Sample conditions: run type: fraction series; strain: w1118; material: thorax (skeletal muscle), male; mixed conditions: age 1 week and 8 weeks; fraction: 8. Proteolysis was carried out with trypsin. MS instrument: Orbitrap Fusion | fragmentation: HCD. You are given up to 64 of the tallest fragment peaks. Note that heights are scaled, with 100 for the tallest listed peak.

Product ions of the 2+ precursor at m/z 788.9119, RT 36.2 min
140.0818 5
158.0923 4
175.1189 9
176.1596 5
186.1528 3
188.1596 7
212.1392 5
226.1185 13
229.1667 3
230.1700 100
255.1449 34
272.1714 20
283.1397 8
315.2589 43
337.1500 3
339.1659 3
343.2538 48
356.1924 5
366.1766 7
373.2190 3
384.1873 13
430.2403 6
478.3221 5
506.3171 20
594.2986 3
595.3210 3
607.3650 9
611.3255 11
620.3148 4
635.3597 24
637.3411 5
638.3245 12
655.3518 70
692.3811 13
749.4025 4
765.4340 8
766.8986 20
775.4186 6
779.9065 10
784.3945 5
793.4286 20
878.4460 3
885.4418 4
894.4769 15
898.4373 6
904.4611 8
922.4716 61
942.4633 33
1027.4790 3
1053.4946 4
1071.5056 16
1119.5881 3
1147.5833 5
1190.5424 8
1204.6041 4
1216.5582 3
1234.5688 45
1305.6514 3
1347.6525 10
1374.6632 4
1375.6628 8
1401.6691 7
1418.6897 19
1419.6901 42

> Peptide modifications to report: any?
Yes. On the peptide: a TMT 6/10/11-plex tag on the N-terminus.

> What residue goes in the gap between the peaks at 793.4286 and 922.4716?
The spacing of 129.0430 matches glutamate (E), whose residue mass is 129.0426.

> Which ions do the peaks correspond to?
mz,ion
175.1189,y1
272.1714,y2
373.2190,y3
430.2403,y4
655.3518,y6
784.3945,y7
885.4418,y8
942.4633,y9
1071.5056,y10
1234.5688,y11
343.2538,b1
506.3171,b2
635.3597,b3
692.3811,b4
793.4286,b5
922.4716,b6
1147.5833,b8
1204.6041,b9
1305.6514,b10
158.0923,y1-NH3
255.1449,y2-NH3
356.1924,y3-NH3
637.3411,y6-H2O
638.3245,y6-NH3
384.1873,y7-NH3 2+
1053.4946,y10-H2O
1216.5582,y11-H2O
775.4186,b5-H2O
904.4611,b6-H2O
315.2589,a1
478.3221,a2
607.3650,a3
765.4340,a5
894.4769,a6
1119.5881,a8
779.9065,precursor-H2O 2+
226.1185,PQ internal
283.1397,PQG internal
230.1700,tag ion

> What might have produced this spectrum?
1) [TMT6plex]-IYEGTEPQGTPR (confident, 99%)

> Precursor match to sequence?
Referenced to the computed m/z of 788.9121, the error is -0.2 ppm.

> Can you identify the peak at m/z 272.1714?
That peak, m/z 272.1714, is y2: the last 2 residues (PR), charge 1+.